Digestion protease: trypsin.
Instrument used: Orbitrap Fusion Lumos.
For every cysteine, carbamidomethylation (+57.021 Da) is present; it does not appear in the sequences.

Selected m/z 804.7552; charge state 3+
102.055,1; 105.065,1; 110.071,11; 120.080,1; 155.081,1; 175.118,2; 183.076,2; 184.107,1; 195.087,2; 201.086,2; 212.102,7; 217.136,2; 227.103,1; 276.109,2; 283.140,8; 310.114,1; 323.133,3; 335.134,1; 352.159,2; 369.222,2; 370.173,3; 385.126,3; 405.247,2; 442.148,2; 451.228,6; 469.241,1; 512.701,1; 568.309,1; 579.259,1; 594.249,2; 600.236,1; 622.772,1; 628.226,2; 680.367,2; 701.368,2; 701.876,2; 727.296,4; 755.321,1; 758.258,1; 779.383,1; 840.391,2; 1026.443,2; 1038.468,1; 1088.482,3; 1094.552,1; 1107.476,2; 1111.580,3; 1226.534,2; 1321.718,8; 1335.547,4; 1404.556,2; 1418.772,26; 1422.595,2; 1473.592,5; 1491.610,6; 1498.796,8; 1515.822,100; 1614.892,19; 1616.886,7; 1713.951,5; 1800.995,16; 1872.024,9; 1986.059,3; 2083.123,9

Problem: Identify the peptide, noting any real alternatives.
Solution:
#1 EAEPNASVVPPPLPATWMRPPR | almost certain

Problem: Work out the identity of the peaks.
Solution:
ion	m/z
a(1)	102.055
y(1)	175.118
b(2)-H2O	183.076
int. PN-CO	184.107
b(2)	201.086
int. PN	212.102
int. EP	227.103
int. PNA	283.140
y(3)	369.222
int. PNAS	370.173
int. PPPL	405.247
int. PNASV	469.241
int. PNASVV	568.309
b(6)-H2O	594.249
y(12)-NH3++	701.368
y(9)-NH3	1094.552
y(9)	1111.580
y(11)	1321.718
y(12)	1418.772
y(13)-NH3	1498.796
y(13)	1515.822
y(14)	1614.892
y(15)	1713.951
y(16)	1800.995
y(17)	1872.024
y(18)	1986.059
y(19)	2083.123

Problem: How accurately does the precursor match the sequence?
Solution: The calculated m/z is 804.7546, so the error is +0.7 ppm.

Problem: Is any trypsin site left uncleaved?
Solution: No site was missed.

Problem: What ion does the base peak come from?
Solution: At m/z 1515.822: y(13), corresponding to the last 13 residues (PPPLPATWMRPPR), charge 1+.